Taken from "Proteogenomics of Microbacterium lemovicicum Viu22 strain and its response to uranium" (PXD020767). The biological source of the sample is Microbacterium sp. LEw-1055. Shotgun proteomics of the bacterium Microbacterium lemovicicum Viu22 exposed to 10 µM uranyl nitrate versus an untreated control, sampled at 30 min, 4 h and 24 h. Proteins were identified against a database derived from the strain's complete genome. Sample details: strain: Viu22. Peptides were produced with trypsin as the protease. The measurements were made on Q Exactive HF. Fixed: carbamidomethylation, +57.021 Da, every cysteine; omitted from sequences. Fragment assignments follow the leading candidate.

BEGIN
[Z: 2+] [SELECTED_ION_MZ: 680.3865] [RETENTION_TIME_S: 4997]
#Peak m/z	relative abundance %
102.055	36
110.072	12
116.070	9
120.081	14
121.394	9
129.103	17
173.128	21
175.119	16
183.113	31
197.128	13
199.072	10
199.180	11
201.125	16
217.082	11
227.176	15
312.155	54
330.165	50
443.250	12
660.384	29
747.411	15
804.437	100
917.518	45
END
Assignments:
175.12  y1
660.38  y6
747.41  y7
804.44  y8
917.52  y9
201.13  b2
330.17  b3
443.25  b4
183.11  b2-H2O
312.16  b3-H2O
173.13  a2
197.13  internal PV
199.07  internal SE-H2O
199.18  internal LL-CO
217.08  internal SE
227.18  internal LL
102.06  E immonium
120.08  F immonium
Candidate: LSELLGSPVAFAR - very strong, 99%
Mods: none | Monoisotopic mass: 1358.7558 Da | Bond coverage: 7 of 12 | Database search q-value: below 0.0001 | Precursor neutral mass: 1358.758 Da